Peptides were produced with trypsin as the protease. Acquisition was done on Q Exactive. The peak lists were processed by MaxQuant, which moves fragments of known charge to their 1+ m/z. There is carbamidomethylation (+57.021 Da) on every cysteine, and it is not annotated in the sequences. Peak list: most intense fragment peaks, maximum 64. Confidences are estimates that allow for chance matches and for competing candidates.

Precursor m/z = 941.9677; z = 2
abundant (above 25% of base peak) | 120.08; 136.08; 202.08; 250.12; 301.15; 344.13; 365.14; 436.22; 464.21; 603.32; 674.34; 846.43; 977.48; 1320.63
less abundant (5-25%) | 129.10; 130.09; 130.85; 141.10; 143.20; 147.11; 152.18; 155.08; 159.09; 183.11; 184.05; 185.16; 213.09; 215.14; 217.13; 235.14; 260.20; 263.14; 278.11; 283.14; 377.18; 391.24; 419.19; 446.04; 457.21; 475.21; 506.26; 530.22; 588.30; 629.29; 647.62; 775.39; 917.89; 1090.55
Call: VSNYVTELMATAPDMLK [0.99]
Modifications: none; Calculated monoisotopic mass: 1881.9216 Da; Error: -0.4 ppm; Matched intensity: 80%; Order taken from the database: V1-N3, T6-E7
Annotation:
129.10: y1-18
130.09: y1-17
136.08: imm Y
147.11: y1
202.08: int. SN
213.09: int. PD
235.14: int. YV-28
250.12: int. NY-28
260.20: y2
263.14: int. YV
278.11: int. NY
283.14: b3-18
301.15: b3
344.13: int. PDM
365.14: int. SNY
377.18: int. NYV
391.24: y3
436.22: a4
457.21: int. PDML
464.21: b4
506.26: y4
603.32: y5
674.34: y6
775.39: y7
846.43: y8
977.48: y9
1090.55: y10
1320.63: y12